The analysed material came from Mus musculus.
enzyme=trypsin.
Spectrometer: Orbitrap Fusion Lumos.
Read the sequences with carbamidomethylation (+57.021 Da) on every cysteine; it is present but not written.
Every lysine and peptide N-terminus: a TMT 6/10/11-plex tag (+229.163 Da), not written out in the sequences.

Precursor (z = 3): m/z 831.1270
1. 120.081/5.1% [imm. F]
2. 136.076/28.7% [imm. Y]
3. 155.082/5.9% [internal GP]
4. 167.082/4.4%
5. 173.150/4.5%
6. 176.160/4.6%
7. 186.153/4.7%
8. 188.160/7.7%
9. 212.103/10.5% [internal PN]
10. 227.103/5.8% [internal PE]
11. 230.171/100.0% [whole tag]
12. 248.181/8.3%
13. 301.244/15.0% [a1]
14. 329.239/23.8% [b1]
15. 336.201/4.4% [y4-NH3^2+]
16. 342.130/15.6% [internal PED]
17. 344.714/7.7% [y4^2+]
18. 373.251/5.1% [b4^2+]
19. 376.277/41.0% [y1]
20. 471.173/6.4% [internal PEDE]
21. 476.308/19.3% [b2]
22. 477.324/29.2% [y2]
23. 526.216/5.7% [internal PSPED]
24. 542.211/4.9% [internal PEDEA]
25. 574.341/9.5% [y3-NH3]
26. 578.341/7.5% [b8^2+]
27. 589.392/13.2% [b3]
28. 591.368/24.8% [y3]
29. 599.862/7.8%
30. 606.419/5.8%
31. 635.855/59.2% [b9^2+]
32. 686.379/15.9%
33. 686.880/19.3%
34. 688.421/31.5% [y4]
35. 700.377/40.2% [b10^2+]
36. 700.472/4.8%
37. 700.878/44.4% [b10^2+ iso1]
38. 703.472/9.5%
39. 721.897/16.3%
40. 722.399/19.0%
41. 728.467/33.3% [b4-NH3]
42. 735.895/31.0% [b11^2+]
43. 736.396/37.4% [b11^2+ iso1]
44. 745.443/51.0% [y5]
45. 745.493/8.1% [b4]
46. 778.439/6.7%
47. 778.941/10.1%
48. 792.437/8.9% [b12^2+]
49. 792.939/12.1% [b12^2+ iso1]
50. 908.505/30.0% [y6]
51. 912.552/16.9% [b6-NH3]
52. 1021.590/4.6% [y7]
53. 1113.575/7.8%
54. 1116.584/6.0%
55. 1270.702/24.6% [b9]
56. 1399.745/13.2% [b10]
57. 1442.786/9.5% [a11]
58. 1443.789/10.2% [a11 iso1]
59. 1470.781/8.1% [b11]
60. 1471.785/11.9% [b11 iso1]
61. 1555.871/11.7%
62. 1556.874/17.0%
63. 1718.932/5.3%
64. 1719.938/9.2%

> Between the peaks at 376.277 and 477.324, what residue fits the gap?
Difference 101.047, in line with threonine (T) (residue mass 101.048).

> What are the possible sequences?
{"VFLRPSPEDEAIYGPNTK": "99%"}

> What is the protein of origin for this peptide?
Tight junction protein 2 (Tjp2, Q9Z0U1), residues 474 to 491.